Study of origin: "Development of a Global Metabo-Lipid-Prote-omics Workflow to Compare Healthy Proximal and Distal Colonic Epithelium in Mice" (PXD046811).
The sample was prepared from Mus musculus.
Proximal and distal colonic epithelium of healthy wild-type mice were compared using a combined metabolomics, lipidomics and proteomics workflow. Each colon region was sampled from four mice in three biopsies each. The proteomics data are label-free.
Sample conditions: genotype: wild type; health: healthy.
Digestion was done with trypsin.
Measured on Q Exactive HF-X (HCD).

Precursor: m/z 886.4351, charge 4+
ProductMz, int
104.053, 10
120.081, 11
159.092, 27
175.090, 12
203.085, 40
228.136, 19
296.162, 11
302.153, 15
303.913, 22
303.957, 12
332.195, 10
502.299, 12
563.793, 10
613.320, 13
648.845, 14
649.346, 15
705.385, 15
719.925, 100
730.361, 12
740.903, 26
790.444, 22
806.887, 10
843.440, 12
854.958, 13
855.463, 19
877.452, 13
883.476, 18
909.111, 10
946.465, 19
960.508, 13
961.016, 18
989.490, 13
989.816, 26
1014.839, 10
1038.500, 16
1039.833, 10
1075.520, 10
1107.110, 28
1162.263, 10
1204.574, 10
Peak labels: y6 730.361, y7 +I 843.440, y10 +TEM 1204.574, y15 2+ 877.452, y24 3+ 946.465, y25 3+ +E 989.490, y26 3+ +F 1038.500, b2 +MA 203.085, b3 +V 302.153, a2 175.090, imm. M 104.053, imm. F 120.081, y25 3+ M+1 989.816
Possible identities:
1. MAVQFELEDLNMRPDPEPLLTEMIHEAAFR, very likely, 90%
Intensity explained: 30%; Cleavages seen: 9 of 29; Source protein: Mitochondrial-processing peptidase subunit alpha (Pmpca, Q9DC61); Position in protein: 185-214; Measured neutral mass: 3541.711 Da; Order not fixed by the main ion series: M1-A2, L7-D15, P16-L20, T21-M23, H25-R30